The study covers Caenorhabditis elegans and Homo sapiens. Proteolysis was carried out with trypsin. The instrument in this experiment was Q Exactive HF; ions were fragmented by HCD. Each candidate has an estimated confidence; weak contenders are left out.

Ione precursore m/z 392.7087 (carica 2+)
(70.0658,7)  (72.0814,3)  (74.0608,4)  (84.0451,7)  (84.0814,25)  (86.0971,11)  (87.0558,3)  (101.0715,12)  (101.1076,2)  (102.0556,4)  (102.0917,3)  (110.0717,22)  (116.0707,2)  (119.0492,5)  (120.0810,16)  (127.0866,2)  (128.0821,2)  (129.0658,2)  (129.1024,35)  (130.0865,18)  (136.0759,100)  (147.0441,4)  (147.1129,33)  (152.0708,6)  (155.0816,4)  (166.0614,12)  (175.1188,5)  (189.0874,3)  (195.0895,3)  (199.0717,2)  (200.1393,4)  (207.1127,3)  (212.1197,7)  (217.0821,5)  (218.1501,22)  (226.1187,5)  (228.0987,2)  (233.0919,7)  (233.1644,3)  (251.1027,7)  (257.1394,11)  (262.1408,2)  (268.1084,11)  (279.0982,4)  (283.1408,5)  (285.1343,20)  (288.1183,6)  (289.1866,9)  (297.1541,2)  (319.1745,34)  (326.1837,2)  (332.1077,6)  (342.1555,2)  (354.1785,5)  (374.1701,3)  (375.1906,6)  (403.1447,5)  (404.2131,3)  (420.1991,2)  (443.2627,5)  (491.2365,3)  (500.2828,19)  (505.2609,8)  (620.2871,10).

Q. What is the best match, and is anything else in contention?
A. FHGPQAK (98%)

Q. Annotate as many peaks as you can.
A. 70.0658 is immonium P, 84.0451 is immonium Q-NH3, 84.0814 is immonium K-NH3, 101.0715 is immonium Q, 101.1076 is immonium K, 110.0717 is immonium H, 120.0810 is immonium F, 129.1024 is y1-H2O, 130.0865 is y1-NH3, 147.1129 is y1, 200.1393 is y2-H2O, 218.1501 is y2, 257.1394 is a2, 283.1408 is int(GPQ), 285.1343 is b2, 297.1541 is int(PQA), 319.1745 is y6++, 342.1555 is b3, 354.1785 is int(GPQA), 420.1991 is int(HGPQ), 443.2627 is y4, 500.2828 is y5

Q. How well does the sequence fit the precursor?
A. From the calculated m/z, 392.7087, an error of +0.1 ppm follows.